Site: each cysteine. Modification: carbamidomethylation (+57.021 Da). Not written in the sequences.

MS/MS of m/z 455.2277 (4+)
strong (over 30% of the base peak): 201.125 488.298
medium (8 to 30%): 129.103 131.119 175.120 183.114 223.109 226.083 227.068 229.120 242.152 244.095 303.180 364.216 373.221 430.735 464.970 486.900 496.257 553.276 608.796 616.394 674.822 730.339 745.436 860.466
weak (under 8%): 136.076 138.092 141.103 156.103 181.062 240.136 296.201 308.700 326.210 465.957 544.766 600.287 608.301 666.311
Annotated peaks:
- 175.12: y1+ +R
- 303.18: y2+ +Q
- 488.30: y4+ +GK
- 616.39: y5+ +K
- 308.70: y5++
- 745.44: y6+ +E
- 373.22: y6++
- 860.47: y7+ +D
- 430.74: y7++
- 496.26: y8++ +M
- 553.28: y9++ +N
- 674.82: y11++ +DQ
- 229.12: b2+ +DL
- 364.22: y6-H2O++
- 544.77: y9-NH3++
- 608.30: y10-H2O++
- 608.80: y10-NH3++
- 666.31: y11-NH3++
- 730.34: y12-NH3++
- 201.13: a2+
- 242.15: int IQ
- 244.10: int QD
Interpretation: DLIQDQNMDEKGKQR
Conf.: almost certain, 99%
Mods: none
Chemical formula: C73H124N24O28S
Calculated mass: 1816.8738 Da
Precursor error: +4.4 ppm
Bond coverage: 10 of 14
Source protein: Pinin (PNN, Q9H307)
Residues: 127-141
Species: Homo sapiens

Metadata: The material is from Homo sapiens. The sample was digested using trypsin. Fragmentation = HCD.